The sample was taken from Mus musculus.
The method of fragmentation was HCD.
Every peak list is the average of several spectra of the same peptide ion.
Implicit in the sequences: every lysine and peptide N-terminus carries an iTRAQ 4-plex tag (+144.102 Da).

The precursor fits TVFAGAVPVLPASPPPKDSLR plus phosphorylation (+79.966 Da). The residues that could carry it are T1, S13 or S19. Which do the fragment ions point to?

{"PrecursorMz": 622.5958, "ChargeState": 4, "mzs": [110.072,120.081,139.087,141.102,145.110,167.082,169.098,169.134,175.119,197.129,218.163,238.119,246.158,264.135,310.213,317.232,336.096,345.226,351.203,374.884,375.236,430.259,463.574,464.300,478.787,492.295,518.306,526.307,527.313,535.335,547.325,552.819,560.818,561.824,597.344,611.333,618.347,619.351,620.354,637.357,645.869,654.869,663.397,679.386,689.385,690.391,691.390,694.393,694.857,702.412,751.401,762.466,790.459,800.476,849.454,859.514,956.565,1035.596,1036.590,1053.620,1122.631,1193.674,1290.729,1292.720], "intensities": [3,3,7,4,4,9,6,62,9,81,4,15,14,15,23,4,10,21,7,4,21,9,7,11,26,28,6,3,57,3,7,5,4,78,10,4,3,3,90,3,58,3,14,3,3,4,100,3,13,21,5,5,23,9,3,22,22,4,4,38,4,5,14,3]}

It is on S13, making the peptide TVFAGAVPVLPAS[Phospho]PPPKDSLR. y7^2 at 478.787, y8^2 at 527.313 and y8 at 1053.620 can be explained by S13 but not by S19. The ions b3 at 492.295, b5 at 620.354 and b6 at 691.390 fit S13 and not T1.

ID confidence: 99%
Marked peaks:
- y1, 175.12
- y3, 375.24
- y5, 762.47
- y6, 859.51
- y6^2, 430.26
- y7, 956.57
- y7^2, 478.79
- y8, 1053.62
- y8^2, 527.31
- y11^2, 694.86
- y11^3, 463.57
- y12^2, 751.40
- y14^2, 849.45
- b1, 246.16
- b2, 345.23
- b3, 492.30
- b5, 620.35
- b6, 691.39
- b7, 790.46
- y8-NH3, 1036.59
- y8-H2O^2, 518.31
- y9-H3PO4, 1122.63
- y9-H3PO4^2, 561.82
- y10-H3PO4, 1193.67
- y10-H3PO4^2, 597.34
- y11-H3PO4, 1290.73
- y11-H3PO4^2, 645.87
- y12-H3PO4^2, 702.41
- y14-H3PO4^2, 800.48
- a1, 218.16
- a2, 317.23
- a3, 464.30
- a6, 663.40
- internal PA-CO, 141.10
- internal PA, 169.10
- internal VP-CO, 169.13
- internal VP, 197.13
- internal PVL, 310.21
- internal PAS[Phospho], 336.10
- internal PPPKD, 679.39
- F immonium, 120.08
- tag ion, 145.11